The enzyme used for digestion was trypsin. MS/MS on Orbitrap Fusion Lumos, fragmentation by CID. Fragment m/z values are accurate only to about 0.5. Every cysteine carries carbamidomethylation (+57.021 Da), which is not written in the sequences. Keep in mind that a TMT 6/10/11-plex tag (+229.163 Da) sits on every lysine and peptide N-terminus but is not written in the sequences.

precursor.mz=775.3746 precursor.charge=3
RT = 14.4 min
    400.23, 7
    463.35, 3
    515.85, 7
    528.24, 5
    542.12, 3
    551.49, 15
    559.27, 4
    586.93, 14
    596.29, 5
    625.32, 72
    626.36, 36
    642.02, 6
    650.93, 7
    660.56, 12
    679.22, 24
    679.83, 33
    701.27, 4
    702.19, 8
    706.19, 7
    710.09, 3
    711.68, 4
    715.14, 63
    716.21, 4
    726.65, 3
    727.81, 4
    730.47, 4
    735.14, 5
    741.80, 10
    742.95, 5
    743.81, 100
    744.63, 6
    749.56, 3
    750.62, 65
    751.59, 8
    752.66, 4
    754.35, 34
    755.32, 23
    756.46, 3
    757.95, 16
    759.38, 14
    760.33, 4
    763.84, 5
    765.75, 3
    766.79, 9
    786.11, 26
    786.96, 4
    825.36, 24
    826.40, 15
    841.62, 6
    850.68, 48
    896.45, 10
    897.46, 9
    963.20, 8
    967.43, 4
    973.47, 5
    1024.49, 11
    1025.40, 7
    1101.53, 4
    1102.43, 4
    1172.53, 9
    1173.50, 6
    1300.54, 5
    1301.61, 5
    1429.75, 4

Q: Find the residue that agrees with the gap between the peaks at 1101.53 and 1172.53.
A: The residue mass of alanine (A) is 71.04, which matches the gap of 71.00.

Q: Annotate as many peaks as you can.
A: y7 (625.32), b16(2+) (750.62), b15(2+) (715.14), b18(2+) (850.68), y7 iso1 (626.36), y8 (754.35), b17(2+) (786.11), y9 (825.36), b14(2+) (679.22), b11(2+) (551.49), b12(2+) (586.93), a7 (759.38), y12 (1024.49), b16-H2O(2+) or b16-NH3(2+) (741.80), y10 (896.45), b12 (1172.53), b13(2+) (650.93), y12 iso1 (1025.40), y4 (400.23), b12 iso1 (1173.50), b13 (1300.54), y6 (528.24), b13 iso1 (1301.61), b9 (973.47), b11 (1101.53), b3 (559.27), b6 (730.47), y11 (967.43)

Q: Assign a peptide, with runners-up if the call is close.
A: {"AEEGGGGGEGAAQGAAAEPGAGPAR": "99%"}

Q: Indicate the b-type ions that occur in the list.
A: b3, b6, b9, b11, b12, b13, b14, b15, b16, b17 and b18.

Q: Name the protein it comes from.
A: TBC1 domain family member 2B (TBC1D2B, Q9UPU7), residues 8 to 32.

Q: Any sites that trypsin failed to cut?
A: None were missed.